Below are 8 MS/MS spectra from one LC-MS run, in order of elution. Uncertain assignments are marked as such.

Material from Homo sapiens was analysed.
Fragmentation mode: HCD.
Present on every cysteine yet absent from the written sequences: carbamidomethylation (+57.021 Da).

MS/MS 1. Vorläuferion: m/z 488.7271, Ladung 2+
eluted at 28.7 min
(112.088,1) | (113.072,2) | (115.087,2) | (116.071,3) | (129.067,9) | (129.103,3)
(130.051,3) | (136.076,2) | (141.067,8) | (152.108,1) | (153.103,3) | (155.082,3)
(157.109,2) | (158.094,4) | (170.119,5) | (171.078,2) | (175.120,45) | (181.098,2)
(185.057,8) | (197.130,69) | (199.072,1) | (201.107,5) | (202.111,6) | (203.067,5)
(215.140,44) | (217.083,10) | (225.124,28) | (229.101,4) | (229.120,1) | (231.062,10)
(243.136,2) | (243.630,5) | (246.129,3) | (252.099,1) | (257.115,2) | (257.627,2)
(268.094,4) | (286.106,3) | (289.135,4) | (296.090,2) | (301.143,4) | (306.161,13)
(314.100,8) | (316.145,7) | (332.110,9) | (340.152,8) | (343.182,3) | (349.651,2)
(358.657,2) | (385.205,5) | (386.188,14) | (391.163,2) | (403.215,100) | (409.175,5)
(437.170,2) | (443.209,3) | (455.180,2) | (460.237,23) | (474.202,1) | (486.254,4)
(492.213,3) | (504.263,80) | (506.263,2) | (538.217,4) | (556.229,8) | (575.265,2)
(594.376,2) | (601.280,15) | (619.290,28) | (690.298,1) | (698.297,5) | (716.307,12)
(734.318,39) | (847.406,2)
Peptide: ELDDTPMR (99%)
Precursor neutral mass: 975.440 Da
Stretches of unproven order: none
Explained peaks: 112.088 -> imm(R-NH3), 157.109 -> y1-H2O, 158.094 -> y1-NH3, 175.120 -> y1, 199.072 -> int(DT-H2O), 201.107 -> int(PM-CO), 203.067 -> int(DD-CO), 215.140 -> a2, 217.083 -> int(DT), 225.124 -> b2-H2O, 229.101 -> int(PM), 229.120 -> int(LD), 231.062 -> int(DD), 243.136 -> b2, 243.630 -> y4-H2O²⁺, 289.135 -> y2-NH3, 301.143 -> y5-H2O²⁺, 306.161 -> y2, 314.100 -> int(DDT-H2O), 332.110 -> int(DDT), 340.152 -> b3-H2O, 358.657 -> y6-H2O²⁺, 385.205 -> y3-H2O, 386.188 -> y3-NH3, 403.215 -> y3, 455.180 -> b4-H2O, 486.254 -> y4-H2O, 504.263 -> y4, 556.229 -> b5-H2O, 601.280 -> y5-H2O, 619.290 -> y5, 716.307 -> y6-H2O, 734.318 -> y6, 847.406 -> y7

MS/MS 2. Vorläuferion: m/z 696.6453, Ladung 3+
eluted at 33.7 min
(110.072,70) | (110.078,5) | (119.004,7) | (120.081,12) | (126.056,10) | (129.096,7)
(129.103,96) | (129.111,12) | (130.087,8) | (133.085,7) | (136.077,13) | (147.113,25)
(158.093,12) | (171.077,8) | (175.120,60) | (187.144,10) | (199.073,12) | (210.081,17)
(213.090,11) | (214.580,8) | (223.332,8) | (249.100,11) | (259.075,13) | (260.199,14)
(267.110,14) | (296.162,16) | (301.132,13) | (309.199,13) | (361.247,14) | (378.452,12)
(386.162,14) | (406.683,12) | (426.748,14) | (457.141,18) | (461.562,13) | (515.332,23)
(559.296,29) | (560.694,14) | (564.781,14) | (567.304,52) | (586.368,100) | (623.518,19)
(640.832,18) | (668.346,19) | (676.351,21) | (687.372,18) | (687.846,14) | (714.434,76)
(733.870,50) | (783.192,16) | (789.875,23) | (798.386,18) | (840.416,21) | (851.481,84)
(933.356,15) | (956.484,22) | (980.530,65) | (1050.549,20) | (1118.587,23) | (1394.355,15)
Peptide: ESEM(ox)EDAYHEHQANLLR (99%)
Precursor neutral mass: 2086.914 Da
Stretches of unproven order: E1-M4, N14-L16
Explained peaks: 110.072 -> imm(H), 136.077 -> imm(Y), 158.093 -> y1-NH3, 175.120 -> y1, 199.073 -> b2-H2O, 249.100 -> int(HE-H2O), 267.110 -> int(HE), 301.132 -> int(YH), 515.332 -> y4, 559.296 -> y9²⁺, 586.368 -> y5, 640.832 -> y10²⁺, 676.351 -> y11²⁺, 714.434 -> y6, 733.870 -> y12²⁺, 789.875 -> y13-NH3²⁺, 798.386 -> y13²⁺, 851.481 -> y7, 980.530 -> y8

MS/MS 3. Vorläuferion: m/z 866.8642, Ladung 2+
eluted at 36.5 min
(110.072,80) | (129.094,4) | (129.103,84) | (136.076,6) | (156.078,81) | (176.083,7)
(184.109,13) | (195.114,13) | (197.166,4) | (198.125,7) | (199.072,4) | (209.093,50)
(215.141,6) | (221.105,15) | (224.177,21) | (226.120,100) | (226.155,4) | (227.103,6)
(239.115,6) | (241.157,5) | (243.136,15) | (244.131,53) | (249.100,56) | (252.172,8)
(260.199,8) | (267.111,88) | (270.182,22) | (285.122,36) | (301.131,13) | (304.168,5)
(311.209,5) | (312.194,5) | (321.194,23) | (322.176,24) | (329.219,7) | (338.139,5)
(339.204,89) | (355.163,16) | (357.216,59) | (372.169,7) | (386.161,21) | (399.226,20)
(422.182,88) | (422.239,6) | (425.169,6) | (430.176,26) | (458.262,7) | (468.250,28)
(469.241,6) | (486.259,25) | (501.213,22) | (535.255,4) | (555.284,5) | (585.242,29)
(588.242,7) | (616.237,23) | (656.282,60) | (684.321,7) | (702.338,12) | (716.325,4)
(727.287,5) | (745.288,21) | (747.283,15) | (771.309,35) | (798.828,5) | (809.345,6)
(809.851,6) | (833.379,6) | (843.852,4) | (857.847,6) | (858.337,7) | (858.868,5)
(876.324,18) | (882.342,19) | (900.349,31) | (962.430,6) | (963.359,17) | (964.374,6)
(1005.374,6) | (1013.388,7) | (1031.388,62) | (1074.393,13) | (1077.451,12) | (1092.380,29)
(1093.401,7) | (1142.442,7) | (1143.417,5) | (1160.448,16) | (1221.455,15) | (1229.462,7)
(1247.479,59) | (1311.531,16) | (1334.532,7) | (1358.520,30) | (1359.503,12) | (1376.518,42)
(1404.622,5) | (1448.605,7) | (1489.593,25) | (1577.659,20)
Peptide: DKLESEMEDAYHEH (99%)
Precursor neutral mass: 1731.714 Da
Stretches of unproven order: none
Explained peaks: 110.072 -> imm(H), 136.076 -> imm(Y), 156.078 -> y1, 215.141 -> int(LE-CO), 226.120 -> b2-H2O, 227.103 -> b2-NH3, 243.136 -> int(LE), 244.131 -> b2, 267.111 -> y2-H2O, 285.122 -> y2, 301.131 -> int(YH), 329.219 -> a3, 339.204 -> b3-H2O, 357.216 -> b3, 372.169 -> int(AYH), 422.182 -> y3, 430.176 -> int(YHE), 458.262 -> a4, 468.250 -> b4-H2O, 469.241 -> b4-NH3, 486.259 -> b4, 501.213 -> int(AYHE), 555.284 -> b5-H2O, 585.242 -> y4, 656.282 -> y5, 684.321 -> b6-H2O, 702.338 -> b6, 745.288 -> y12²⁺, 771.309 -> y6, 809.345 -> y13²⁺, 809.851 -> y13²⁺ iso1, 833.379 -> b7, 857.847 -> precursor-H2O²⁺, 858.337 -> precursor-NH3²⁺, 882.342 -> y7-H2O, 900.349 -> y7, 962.430 -> b8, 1013.388 -> y8-H2O, 1031.388 -> y8, 1077.451 -> b9, 1142.442 -> y9-H2O, 1160.448 -> y9, 1229.462 -> y10-H2O, 1247.479 -> y10, 1311.531 -> b11, 1358.520 -> y11-H2O, 1376.518 -> y11, 1448.605 -> b12, 1489.593 -> y12, 1577.659 -> b13

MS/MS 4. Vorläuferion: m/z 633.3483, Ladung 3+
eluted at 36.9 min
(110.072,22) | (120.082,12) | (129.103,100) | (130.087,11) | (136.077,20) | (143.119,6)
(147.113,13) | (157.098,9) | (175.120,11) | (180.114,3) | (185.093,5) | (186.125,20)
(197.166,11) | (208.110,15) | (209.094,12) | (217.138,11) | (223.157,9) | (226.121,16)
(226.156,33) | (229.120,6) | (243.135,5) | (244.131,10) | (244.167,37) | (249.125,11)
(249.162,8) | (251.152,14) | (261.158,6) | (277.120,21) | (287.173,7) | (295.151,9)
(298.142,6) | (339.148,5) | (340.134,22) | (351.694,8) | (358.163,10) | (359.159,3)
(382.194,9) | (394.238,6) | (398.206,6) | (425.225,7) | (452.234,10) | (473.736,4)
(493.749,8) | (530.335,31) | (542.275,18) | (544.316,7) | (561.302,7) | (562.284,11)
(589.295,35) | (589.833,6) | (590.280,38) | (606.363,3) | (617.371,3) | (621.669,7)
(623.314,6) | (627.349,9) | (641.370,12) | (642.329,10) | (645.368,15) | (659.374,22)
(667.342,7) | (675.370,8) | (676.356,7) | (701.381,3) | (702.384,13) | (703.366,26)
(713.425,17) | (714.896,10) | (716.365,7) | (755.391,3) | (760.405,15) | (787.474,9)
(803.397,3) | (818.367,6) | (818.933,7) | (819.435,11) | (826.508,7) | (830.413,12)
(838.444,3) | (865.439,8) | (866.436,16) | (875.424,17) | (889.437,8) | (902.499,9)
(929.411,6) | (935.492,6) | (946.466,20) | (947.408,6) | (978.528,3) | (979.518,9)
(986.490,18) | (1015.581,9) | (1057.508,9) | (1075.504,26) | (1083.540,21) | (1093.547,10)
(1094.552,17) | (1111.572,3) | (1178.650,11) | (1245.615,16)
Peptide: QPMIHIYLDKETGKPK (99%)
Precursor neutral mass: 1897.023 Da
Stretches of unproven order: Q1-P2, M3-I4, H5-I6, T12-K14
Explained peaks: 110.072 -> imm(H), 129.103 -> y1-H2O, 130.087 -> y1-NH3, 136.077 -> imm(Y), 147.113 -> y1, 186.125 -> int(GK), 208.110 -> b2-H2O, 209.094 -> b2-NH3, 223.157 -> int(IH-CO), 226.121 -> b2, 226.156 -> y2-H2O, 229.120 -> int(LD), 244.131 -> int(DK), 244.167 -> y2, 251.152 -> int(IH), 287.173 -> int(TGK), 295.151 -> b5-H2O²⁺, 339.148 -> b3-H2O, 340.134 -> b3-NH3, 351.694 -> b6-H2O²⁺, 382.194 -> int(MIH), 394.238 -> y7²⁺, 452.234 -> b4-H2O, 530.335 -> y5, 589.295 -> b5-H2O, 589.833 -> y10²⁺, 590.280 -> b5-NH3, 627.349 -> precursor-H2O³⁺, 641.370 -> y6-H2O, 659.374 -> y6, 676.356 -> b11-NH3²⁺, 702.384 -> b6-H2O, 703.366 -> b6-NH3, 714.896 -> y12²⁺, 755.391 -> b13-NH3²⁺, 787.474 -> y7, 818.933 -> b14-H2O²⁺, 819.435 -> b14-NH3²⁺, 865.439 -> b7-H2O, 866.436 -> b7-NH3, 902.499 -> y8, 978.528 -> b8-H2O, 979.518 -> b8-NH3, 1015.581 -> y9, 1093.547 -> b9-H2O, 1094.552 -> b9-NH3, 1111.572 -> b9, 1178.650 -> y10

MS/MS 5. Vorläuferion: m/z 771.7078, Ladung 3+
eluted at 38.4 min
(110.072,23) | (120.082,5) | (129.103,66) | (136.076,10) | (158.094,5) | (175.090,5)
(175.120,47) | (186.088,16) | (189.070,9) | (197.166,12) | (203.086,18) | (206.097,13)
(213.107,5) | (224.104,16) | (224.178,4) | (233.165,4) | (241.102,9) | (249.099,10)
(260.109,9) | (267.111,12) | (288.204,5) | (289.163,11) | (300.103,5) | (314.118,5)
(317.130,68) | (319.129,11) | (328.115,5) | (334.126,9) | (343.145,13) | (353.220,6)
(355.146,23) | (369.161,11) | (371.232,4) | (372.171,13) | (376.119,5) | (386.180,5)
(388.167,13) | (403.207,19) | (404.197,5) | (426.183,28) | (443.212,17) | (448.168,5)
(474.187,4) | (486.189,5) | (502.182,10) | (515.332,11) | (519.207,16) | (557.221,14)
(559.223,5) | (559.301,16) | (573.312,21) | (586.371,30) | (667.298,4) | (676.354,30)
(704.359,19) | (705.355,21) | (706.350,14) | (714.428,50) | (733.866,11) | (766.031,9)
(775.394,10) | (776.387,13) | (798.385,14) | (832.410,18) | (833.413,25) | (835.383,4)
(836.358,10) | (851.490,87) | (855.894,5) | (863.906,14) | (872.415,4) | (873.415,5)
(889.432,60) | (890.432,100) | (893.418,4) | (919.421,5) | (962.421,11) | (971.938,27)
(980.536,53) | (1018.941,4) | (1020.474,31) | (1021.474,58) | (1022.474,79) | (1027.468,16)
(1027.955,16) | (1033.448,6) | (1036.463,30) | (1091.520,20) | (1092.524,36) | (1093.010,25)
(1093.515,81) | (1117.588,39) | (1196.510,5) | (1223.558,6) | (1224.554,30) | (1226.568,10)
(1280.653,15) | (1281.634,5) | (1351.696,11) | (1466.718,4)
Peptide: KLESEMEDAYHEHQANLLR (99%)
Precursor neutral mass: 2312.102 Da
Stretches of unproven order: S4-E5, N16-L17
Explained peaks: 110.072 -> imm(H), 136.076 -> imm(Y), 158.094 -> y1-NH3, 175.120 -> y1, 224.178 -> b2-H2O, 288.204 -> y2, 353.220 -> b3-H2O, 371.232 -> b3, 372.171 -> int(AYH), 376.119 -> int(MED), 515.332 -> y4, 559.301 -> y9²⁺, 586.371 -> y5, 667.298 -> b11²⁺, 676.354 -> y11²⁺, 714.428 -> y6, 733.866 -> y12²⁺, 766.031 -> precursor-NH3³⁺, 798.385 -> y13²⁺, 851.490 -> y7, 863.906 -> y14²⁺, 919.421 -> y15-H2O²⁺, 962.421 -> b8, 971.938 -> y16²⁺, 980.536 -> y8, 1027.468 -> y17-H2O²⁺, 1027.955 -> y17-NH3²⁺, 1033.448 -> b9, 1036.463 -> y17²⁺, 1093.010 -> y18²⁺, 1117.588 -> y9, 1196.510 -> b10, 1280.653 -> y10, 1351.696 -> y11, 1466.718 -> y12

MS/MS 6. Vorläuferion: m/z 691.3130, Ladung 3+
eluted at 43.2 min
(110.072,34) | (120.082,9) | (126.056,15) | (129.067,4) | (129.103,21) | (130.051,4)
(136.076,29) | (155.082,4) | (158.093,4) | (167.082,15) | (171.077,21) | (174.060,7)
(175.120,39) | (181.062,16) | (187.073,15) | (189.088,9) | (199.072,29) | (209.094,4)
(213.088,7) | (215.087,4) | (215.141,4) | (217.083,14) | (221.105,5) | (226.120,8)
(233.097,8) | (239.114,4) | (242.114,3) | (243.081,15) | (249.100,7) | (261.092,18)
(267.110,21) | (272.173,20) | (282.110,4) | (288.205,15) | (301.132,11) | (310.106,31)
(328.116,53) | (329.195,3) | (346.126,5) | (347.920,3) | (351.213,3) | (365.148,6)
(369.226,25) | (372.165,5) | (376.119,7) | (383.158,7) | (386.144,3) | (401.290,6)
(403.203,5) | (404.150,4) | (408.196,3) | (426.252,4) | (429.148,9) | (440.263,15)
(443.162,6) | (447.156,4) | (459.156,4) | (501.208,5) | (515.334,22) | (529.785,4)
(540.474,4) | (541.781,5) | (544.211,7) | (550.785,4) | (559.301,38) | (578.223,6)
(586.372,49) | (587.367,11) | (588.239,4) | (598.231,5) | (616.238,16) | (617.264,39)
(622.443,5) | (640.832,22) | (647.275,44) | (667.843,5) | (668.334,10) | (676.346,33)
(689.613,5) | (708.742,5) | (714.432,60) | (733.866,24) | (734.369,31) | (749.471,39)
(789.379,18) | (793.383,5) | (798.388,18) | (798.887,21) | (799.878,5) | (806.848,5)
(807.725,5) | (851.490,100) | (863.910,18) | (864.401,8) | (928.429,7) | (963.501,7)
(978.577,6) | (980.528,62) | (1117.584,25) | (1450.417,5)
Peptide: ESEMEDAYHEHQANLLR (99%)
Precursor neutral mass: 2070.917 Da
Stretches of unproven order: E1-S2
Explained peaks: 110.072 -> imm(H), 136.076 -> imm(Y), 158.093 -> y1-NH3, 175.120 -> y1, 187.073 -> int(DA), 189.088 -> a2, 199.072 -> b2-H2O, 217.083 -> b2, 233.097 -> int(EM-CO), 239.114 -> int(HE-CO), 243.081 -> int(EM-H2O), 249.100 -> int(HE-H2O), 261.092 -> int(EM), 267.110 -> int(HE), 288.205 -> y2, 301.132 -> int(YH), 328.116 -> b3-H2O, 346.126 -> b3, 376.119 -> int(MED), 401.290 -> y3, 426.252 -> y7²⁺, 447.156 -> int(MEDA), 459.156 -> b4-H2O, 515.334 -> y4, 550.785 -> y9-NH3²⁺, 559.301 -> y9²⁺, 586.372 -> y5, 640.832 -> y10²⁺, 667.843 -> y11-NH3²⁺, 676.346 -> y11²⁺, 714.432 -> y6, 733.866 -> y12²⁺, 734.369 -> y12²⁺ iso1, 789.379 -> y13-H2O²⁺, 798.388 -> y13²⁺, 798.887 -> y13²⁺ iso1, 851.490 -> y7, 863.910 -> y14²⁺, 928.429 -> y15²⁺, 963.501 -> y8-NH3, 980.528 -> y8, 1117.584 -> y9

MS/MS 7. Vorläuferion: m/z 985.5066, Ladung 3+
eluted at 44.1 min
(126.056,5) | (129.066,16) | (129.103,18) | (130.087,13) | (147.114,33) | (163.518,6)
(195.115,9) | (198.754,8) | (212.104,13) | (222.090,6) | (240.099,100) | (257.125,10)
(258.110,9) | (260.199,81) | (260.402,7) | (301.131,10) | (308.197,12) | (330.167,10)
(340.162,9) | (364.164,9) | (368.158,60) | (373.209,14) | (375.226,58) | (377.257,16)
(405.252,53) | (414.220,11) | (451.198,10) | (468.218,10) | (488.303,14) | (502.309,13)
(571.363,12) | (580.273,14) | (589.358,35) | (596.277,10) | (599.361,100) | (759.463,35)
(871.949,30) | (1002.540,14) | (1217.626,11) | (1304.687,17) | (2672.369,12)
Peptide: QQQ(deam)PPPPPIPANGQQASSQNEGLTIDLK (30%); or QQQPPPPPIPAN(deam)GQQASSQNEGLTIDLK (20%); or Q(deam)QQPPPPPIPANGQQASSQNEGLTIDLK (20%); or QQ(deam)QPPPPPIPANGQQASSQNEGLTIDLK (10%); or something else (20%)
The doubt is over which residue is modified.
Precursor neutral mass: 2953.498 Da
Explained peaks, assuming the first: 129.103 -> y1-H2O, 130.087 -> y1-NH3, 147.114 -> y1, 195.115 -> int(PP), 240.099 -> b2-NH3, 257.125 -> b2, 258.110 -> int(QQ(deam)), 260.199 -> y2, 308.197 -> int(PPI), 330.167 -> int(TID), 340.162 -> int(PANG), 368.158 -> b3-H2O, 375.226 -> y3, 405.252 -> int(PPPI), 468.218 -> int(PANGQ), 488.303 -> y4, 580.273 -> b5, 589.358 -> y5, 596.277 -> int(PANGQQ), 599.361 -> int(PPPPPI), 759.463 -> y7, 1002.540 -> y9, 1217.626 -> y11, 1304.687 -> y12

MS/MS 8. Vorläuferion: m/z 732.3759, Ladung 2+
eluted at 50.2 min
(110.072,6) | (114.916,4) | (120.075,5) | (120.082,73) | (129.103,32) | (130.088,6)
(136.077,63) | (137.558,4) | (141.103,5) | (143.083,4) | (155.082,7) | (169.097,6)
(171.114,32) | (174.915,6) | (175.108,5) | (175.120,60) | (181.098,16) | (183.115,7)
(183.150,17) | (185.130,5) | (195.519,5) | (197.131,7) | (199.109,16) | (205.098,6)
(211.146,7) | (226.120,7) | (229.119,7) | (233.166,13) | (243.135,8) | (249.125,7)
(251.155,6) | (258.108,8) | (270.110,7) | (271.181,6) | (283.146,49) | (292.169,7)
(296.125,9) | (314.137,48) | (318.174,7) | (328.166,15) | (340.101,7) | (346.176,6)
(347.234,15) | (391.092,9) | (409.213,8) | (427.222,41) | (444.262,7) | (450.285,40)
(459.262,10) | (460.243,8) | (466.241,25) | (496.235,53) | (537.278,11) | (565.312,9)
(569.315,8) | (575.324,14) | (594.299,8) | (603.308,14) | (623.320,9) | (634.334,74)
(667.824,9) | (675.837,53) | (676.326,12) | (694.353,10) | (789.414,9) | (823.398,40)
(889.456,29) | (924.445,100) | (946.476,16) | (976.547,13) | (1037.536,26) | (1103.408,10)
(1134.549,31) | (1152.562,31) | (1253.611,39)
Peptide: LPTDITEEDFKR (99%)
Precursor neutral mass: 1462.737 Da
Stretches of unproven order: F10-K11
Explained peaks: 120.082 -> imm(F), 171.114 -> int(PT-CO), 175.120 -> y1, 181.098 -> int(PT-H2O), 183.150 -> a2, 199.109 -> int(PT), 211.146 -> b2, 229.119 -> int(DI), 296.125 -> int(PTD-H2O), 314.137 -> int(PTD), 409.213 -> b4-H2O, 427.222 -> b4, 450.285 -> y3, 565.312 -> y4, 675.837 -> y11²⁺, 694.353 -> y5, 823.398 -> y6, 924.445 -> y7, 1037.536 -> y8, 1134.549 -> y9-H2O, 1152.562 -> y9, 1253.611 -> y10